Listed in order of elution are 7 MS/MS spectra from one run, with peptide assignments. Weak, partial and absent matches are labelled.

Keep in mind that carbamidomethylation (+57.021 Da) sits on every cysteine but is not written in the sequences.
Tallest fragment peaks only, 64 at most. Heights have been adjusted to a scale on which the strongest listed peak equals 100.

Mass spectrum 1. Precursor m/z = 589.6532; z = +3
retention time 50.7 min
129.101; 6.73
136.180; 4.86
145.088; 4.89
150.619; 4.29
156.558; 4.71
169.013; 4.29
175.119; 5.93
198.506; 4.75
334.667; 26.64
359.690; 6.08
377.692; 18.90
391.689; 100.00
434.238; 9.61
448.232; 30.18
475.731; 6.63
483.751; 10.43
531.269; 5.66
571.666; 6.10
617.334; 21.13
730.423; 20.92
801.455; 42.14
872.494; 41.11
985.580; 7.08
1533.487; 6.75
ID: M(+15.99)RINHNIAALNTLNR (confidence 99%)
Error: +0.5 ppm
Annotated peaks: 175.12 y1 | 617.33 y5 | 730.42 y6 | 801.46 y7 | 872.49 y8 | 985.58 y9 | 531.27 b4 | 334.67 b5 2+ | 391.69 b6 2+ | 448.23 b7 2+ | 483.75 b8 2+

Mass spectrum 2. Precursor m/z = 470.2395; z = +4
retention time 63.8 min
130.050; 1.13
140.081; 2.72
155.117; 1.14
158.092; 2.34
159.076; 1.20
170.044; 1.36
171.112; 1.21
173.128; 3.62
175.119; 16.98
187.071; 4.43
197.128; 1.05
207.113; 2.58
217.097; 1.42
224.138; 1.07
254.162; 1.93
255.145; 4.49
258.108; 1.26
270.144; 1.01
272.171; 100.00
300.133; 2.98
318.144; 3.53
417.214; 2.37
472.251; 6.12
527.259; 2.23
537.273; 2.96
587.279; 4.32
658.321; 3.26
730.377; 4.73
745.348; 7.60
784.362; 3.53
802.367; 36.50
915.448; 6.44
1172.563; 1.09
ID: FSTVAGELGSADTVRDPR (confidence 60%)
Annotated peaks: 175.12 y1 | 272.17 y2 | 537.27 y10 2+ | 658.32 y12 2+ | 158.09 y1-NH3 | 254.16 y2-H2O | 255.15 y2-NH3 | 217.10 b2-H2O | 318.14 b3-H2O | 417.21 b4-H2O | 207.11 a2 | 159.08 SA internal | 171.11 VA internal | 187.07 GE internal | 258.11 AGE internal | 472.25 DTVR internal

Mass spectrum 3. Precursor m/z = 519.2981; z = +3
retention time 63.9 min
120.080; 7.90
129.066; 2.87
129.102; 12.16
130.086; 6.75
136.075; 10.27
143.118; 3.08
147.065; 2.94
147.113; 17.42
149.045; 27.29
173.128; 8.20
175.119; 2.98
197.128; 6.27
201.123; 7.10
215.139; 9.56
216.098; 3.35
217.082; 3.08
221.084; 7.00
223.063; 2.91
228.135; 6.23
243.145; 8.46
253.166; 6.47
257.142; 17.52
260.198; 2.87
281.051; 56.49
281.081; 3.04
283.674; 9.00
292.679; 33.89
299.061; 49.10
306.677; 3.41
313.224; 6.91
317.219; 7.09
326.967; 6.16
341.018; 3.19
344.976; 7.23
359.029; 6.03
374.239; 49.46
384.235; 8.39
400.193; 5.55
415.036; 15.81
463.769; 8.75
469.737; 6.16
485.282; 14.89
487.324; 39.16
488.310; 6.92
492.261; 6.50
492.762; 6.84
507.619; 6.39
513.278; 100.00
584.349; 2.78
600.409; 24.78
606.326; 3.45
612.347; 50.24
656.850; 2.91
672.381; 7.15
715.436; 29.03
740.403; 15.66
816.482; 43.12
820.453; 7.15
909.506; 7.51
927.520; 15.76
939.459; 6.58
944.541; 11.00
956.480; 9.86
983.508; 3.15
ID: IRNEVQTDLIGGIK (confidence 99%)
Error: -0.3 ppm
Annotated peaks: 147.11 y1 | 260.20 y2 | 317.22 y3 | 374.24 y4 | 487.32 y5 | 600.41 y6 | 715.44 y7 | 816.48 y8 | 944.54 y9 | 384.24 b3 | 513.28 b4 | 257.14 b4 2+ | 612.35 b5 | 306.68 b5 2+ | 740.40 b6 | 956.48 b8 | 129.10 y1-H2O | 130.09 y1-NH3 | 927.52 y9-NH3 | 463.77 y9-H2O 2+ | 253.17 b2-NH3 | 939.46 b8-NH3 | 469.74 b8-H2O 2+ | 485.28 a4 | 584.35 a5 | 217.08 TD internal | 228.14 VQ internal | 400.19 RNE internal

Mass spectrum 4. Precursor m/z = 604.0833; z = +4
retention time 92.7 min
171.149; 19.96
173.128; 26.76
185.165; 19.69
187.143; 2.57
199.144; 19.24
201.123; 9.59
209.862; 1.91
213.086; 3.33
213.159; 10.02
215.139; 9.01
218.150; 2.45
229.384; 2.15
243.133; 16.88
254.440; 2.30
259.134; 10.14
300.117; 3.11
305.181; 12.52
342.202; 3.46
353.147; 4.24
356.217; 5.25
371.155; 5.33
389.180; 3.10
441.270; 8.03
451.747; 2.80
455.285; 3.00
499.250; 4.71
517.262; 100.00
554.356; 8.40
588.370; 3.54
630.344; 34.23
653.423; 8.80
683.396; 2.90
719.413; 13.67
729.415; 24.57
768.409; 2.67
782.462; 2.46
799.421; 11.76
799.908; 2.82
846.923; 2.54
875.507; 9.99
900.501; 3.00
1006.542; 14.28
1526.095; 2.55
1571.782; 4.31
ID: VVIELVESEEKTASGIVLPDSAK (confidence 90%)
Error: +1.7 ppm
Annotated peaks: 218.15 y2 | 305.18 y3 | 517.26 y5 | 259.13 y5 2+ | 630.34 y6 | 729.42 y7 | 199.14 b2 | 441.27 b4 | 554.36 b5 | 653.42 b6 | 782.46 b7 | 201.12 y2-NH3 | 499.25 y5-H2O | 171.15 a2 | 185.17 VI-CO internal | 213.09 PD internal | 213.16 VI internal | 215.14 IE-CO internal | 243.13 IE internal | 300.12 PDS internal | 342.20 VIE internal | 356.22 IEL internal | 371.16 PDSA internal | 455.29 VIEL internal

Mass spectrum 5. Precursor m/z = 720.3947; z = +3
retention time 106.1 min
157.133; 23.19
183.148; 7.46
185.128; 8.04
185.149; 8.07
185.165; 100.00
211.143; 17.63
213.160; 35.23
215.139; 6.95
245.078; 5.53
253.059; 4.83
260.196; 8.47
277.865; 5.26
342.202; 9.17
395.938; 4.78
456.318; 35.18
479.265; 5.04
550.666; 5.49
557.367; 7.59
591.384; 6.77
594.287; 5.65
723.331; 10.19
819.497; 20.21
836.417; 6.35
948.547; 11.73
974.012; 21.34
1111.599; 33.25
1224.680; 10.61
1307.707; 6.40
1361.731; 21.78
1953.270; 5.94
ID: VLELDEVHIYDLYTPLVK (confidence 90%)
Error: +2.8 ppm
Annotated peaks: 456.32 y4 | 557.37 y5 | 948.55 y8 | 1111.60 y9 | 1224.68 y10 | 1361.73 y11 | 974.01 y16 2+ | 213.16 b2 | 342.20 b3 | 185.17 a2 | 183.15 PL-CO internal | 211.14 PL internal | 245.08 DE internal | 479.27 EVHI internal

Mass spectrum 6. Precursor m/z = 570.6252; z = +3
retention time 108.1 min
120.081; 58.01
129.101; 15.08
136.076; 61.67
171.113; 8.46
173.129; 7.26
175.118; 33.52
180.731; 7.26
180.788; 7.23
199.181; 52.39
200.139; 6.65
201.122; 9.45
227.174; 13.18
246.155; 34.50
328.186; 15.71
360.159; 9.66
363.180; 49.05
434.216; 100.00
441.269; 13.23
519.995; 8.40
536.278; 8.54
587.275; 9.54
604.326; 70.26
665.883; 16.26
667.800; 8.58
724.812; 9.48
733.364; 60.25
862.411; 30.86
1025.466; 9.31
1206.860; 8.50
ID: LIVDLMYEEGLAGMR (confidence 99%)
Error: +0.6 ppm
Annotated peaks: 175.12 y1 | 363.18 y3 | 434.22 y4 | 604.33 y6 | 733.36 y7 | 862.41 y8 | 1025.47 y9 | 227.17 b2 | 441.27 b4 | 199.18 a2 | 171.11 GL internal | 328.19 IVD internal | 360.16 DLM internal | 136.08 imm. Y

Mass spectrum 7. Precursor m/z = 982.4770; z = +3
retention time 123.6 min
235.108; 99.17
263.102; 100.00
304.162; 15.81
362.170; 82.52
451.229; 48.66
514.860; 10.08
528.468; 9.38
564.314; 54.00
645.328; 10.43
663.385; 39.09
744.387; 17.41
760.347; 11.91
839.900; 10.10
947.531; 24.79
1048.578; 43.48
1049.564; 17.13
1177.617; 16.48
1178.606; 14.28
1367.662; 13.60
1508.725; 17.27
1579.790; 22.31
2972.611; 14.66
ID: DFVFDPTEGFLVASNEETGNLVLFER (confidence 90%)
Error: -1.3 ppm
Annotated peaks: 304.16 y2 | 451.23 y3 | 564.31 y4 | 663.39 y5 | 947.53 y8 | 1048.58 y9 | 1177.62 y10 | 263.10 b2 | 362.17 b3 | 1367.66 b12 | 645.33 y11-NH3 2+ | 235.11 a2

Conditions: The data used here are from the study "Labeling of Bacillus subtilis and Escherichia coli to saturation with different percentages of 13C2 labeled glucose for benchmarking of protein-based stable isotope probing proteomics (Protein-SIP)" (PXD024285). Species listed for the study: Escherichia coli and Bacillus subtilis subsp. subtilis 6051-HGW. The proteins were cleaved with trypsin. Instrument: Q Exactive Plus (fragmentation by HCD).